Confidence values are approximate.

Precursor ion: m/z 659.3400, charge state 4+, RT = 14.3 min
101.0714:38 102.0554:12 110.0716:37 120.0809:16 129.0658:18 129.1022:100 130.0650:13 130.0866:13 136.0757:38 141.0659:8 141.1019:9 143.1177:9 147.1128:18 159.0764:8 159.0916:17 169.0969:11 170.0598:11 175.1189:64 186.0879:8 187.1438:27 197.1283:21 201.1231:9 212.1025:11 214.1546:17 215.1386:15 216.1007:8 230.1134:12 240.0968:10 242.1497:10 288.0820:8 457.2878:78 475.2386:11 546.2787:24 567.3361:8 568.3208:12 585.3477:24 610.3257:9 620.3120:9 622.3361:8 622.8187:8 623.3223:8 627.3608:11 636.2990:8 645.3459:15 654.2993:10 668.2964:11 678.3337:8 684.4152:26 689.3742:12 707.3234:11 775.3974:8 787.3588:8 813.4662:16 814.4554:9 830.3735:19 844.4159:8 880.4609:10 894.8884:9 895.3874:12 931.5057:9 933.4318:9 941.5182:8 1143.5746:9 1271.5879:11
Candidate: QLTQVHLQQGQQTSDQEVQPGKR picked at isotope +1, moderate
Neutral mass: 2633.331 Da (M+1 peak)
Peak identities: 175.1189 (y1), 457.2878 (y4), 585.3477 (y5), 684.4152 (y6), 941.5182 (y8), 1143.5746 (y10), 622.8187 (y11^2+), 242.1497 (b2), 568.3208 (y5-17), 678.3337 (y12-17^2+), 689.3742 (b6-18), 931.5057 (b8-17), 622.3361 (b11-18^2+), 101.0714 (a1), 214.1546 (a2), 102.0554 (imm. E), 110.0716 (imm. H), 623.3223 (y11^2+ isotope)

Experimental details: The biological material was derived from Homo sapiens. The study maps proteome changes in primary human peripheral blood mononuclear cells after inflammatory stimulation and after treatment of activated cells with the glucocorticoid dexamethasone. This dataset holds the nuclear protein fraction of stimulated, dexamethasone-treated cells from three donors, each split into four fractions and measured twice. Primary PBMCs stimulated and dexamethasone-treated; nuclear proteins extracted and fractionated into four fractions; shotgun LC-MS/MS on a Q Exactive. The sample: material: peripheral blood mononuclear cells; treatment: inflammatory stimulation plus dexamethasone; extract: nuclear proteins; method: Q Exactive LC-MS/MS. Fragmentation: HCD.